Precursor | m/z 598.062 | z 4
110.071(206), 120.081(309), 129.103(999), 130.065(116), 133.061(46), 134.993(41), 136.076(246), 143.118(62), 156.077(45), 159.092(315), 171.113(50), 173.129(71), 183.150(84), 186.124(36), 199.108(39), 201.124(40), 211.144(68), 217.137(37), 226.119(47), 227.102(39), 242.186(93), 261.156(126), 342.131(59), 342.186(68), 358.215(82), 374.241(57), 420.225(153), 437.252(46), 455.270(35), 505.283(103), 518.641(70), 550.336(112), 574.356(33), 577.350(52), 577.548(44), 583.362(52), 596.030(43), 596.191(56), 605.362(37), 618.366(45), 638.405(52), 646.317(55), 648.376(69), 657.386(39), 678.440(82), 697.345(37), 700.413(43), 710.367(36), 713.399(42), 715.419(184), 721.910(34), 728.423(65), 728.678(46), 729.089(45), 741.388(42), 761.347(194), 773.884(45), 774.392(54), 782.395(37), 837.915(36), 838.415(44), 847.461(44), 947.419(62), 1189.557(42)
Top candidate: KYGAPEDWELKTQQPLMLKN
How sure: 99%
Competing matches: n/a
PTMs: none
Elemental formula: C108H169N27O32S
Monoisotopic mass: 2388.2148 Da
Share of listed intensity explained: 42%
Bonds covered: 13 of 19
Protein: Tubulin-specific chaperone E (TBCE, Q15813)
Neutral mass: 2388.219 Da
Stretches of unproven order: K1-A4, P5-E6, K11-Q13
Matched peaks:
* 133.06 = y1
* 136.08 = Y immonium
* 159.09 = W immonium
* 226.12 = int GAP
* 261.16 = y2
* 342.13 = int PED
* 342.19 = int PLM
* 358.22 = y6²⁺
* 374.24 = y3
* 420.23 = b4
* 455.27 = int PLML
* 505.28 = y4
* 583.36 = int PLMLK
* 618.37 = y5
* 646.32 = b6
* 648.38 = y11-H2O²⁺
* 657.39 = y11²⁺
* 710.37 = b18³⁺
* 713.40 = y12-NH3²⁺
* 715.42 = y6
* 721.91 = y12²⁺
* 761.35 = b7
* 773.88 = b13²⁺
* 774.39 = b13²⁺ 13C
* 837.92 = b14²⁺
* 838.42 = b14²⁺ 13C
* 947.42 = b8
* 1189.56 = b10

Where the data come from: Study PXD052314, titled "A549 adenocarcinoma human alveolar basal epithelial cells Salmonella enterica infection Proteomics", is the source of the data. Species listed for the study: Escherichia coli and Homo sapiens. Protease digestion: not performed. Fragmentation by HCD; spectra measured on Orbitrap Exploris 480.